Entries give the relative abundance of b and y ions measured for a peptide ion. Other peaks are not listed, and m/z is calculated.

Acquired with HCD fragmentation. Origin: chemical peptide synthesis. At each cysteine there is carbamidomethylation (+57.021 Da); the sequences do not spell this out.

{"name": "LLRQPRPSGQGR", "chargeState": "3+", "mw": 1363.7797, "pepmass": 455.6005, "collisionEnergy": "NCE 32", "msms": [[175.119, 16, "y1"], [227.175, 9, "b2"], [256.171, 2, "b4 2+"], [301.156, 17, "y6 2+"], [304.698, 2, "b5 2+"], [360.199, 2, "y3"], [379.207, 2, "y7 2+"], [382.748, 50, "b6 2+"], [383.277, 9, "b3"], [417.220, 10, "y4"], [427.733, 33, "y8 2+"], [474.791, 2, "b8 2+"], [491.762, 36, "y9 2+"], [503.301, 14, "b9 2+"], [504.252, 18, "y5"], [511.335, 18, "b4"], [567.331, 18, "b10 2+"], [569.813, 4, "y10 2+"], [595.841, 30, "b11 2+"], [601.305, 100, "y6"]]}

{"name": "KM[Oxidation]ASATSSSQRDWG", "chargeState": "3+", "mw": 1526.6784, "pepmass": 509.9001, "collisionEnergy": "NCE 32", "msms": [[217.607, 3, "b4 2+"], [262.119, 11, "y2"], [276.138, 5, "b2"], [303.649, 11, "b6 2+"], [331.156, 6, "y5 2+"], [347.175, 4, "b3"], [374.672, 9, "y6 2+"], [377.146, 3, "y3"], [418.188, 6, "y7 2+"], [434.207, 16, "b4"], [498.227, 7, "b10 2+"], [505.244, 76, "b5"], [533.247, 34, "y4"], [576.277, 11, "b11 2+"], [606.292, 39, "b6"], [633.791, 52, "b12 2+"], [661.305, 66, "y5"], [693.324, 23, "b7"], [748.337, 100, "y6"], [780.356, 6, "b8"], [835.369, 59, "y7"], [922.401, 29, "y8"]]}

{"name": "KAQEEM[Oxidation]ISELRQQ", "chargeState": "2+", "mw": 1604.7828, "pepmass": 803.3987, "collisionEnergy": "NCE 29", "msms": [[200.139, 17, "b2"], [328.198, 33, "b3"], [431.236, 33, "y3"], [457.241, 17, "b4"], [544.320, 67, "y4"], [586.283, 17, "b5"], [666.335, 17, "b11 2+"], [673.363, 33, "y5"], [730.364, 33, "b12 2+"], [739.351, 33, "y12 2+"], [760.395, 100, "y6"], [846.403, 17, "b7"], [873.479, 50, "y7"], [1020.514, 17, "y8"], [1149.557, 17, "y9"], [1278.599, 17, "y10"]]}

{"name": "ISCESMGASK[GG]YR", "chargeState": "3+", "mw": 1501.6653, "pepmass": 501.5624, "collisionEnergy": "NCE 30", "msms": [[175.119, 11, "y1"], [201.123, 25, "b2"], [290.664, 3, "y3 2+"], [334.180, 12, "y4 2+"], [338.182, 28, "y2"], [369.698, 6, "y5 2+"], [398.209, 5, "y6 2+"], [463.729, 2, "y7 2+"], [507.245, 2, "y8 2+"], [571.767, 4, "y9 2+"], [580.320, 24, "y3"], [651.782, 12, "y10 2+"], [667.352, 71, "y4"], [695.298, 19, "y11 2+"], [738.389, 27, "y5"], [765.291, 4, "b7"], [795.411, 100, "y6"], [926.451, 29, "y7"], [1013.483, 42, "y8"], [1142.526, 20, "y9"]]}

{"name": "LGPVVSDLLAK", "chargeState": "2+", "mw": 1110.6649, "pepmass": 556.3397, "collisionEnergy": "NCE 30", "msms": [[147.113, 3, "y1"], [171.113, 4, "b2"], [218.150, 5, "y2"], [268.166, 4, "b3"], [331.234, 2, "y3"], [367.234, 4, "b4"], [444.318, 4, "y4"], [466.302, 3, "b5"], [471.287, 100, "y9 2+"], [499.798, 10, "y10 2+"], [559.345, 4, "y5"], [646.377, 30, "y6"], [745.445, 55, "y7"], [844.514, 17, "y8"], [941.567, 6, "y9"], [965.567, 1, "b10"], [998.588, 12, "y10"]]}

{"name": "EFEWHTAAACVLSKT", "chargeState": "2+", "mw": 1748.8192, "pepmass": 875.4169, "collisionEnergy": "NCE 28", "msms": [[120.066, 2, "y1"], [248.160, 79, "y2"], [277.118, 29, "b2"], [335.193, 90, "y3"], [406.161, 71, "b3"], [448.277, 60, "y4"], [486.714, 3, "b8 2+"], [522.233, 6, "b9 2+"], [547.345, 16, "y5"], [579.800, 42, "y11 2+"], [592.240, 17, "b4"], [602.248, 24, "b10 2+"], [651.782, 20, "b11 2+"], [672.840, 57, "y12 2+"], [707.376, 26, "y6"], [708.324, 8, "b12 2+"], [729.299, 64, "b5"], [737.361, 34, "y13 2+"], [751.840, 11, "b13 2+"], [778.413, 29, "y7"], [810.896, 19, "y14 2+"], [815.888, 20, "b14 2+"], [830.347, 54, "b6"], [849.450, 41, "y8"], [901.384, 36, "b7"], [920.487, 60, "y9"], [972.421, 44, "b8"], [1021.535, 100, "y10"], [1043.458, 51, "b9"], [1158.594, 86, "y11"], [1203.489, 54, "b10"], [1302.557, 72, "b11"], [1344.673, 19, "y12"], [1415.641, 75, "b12"], [1473.715, 5, "y13"], [1502.673, 28, "b13"]]}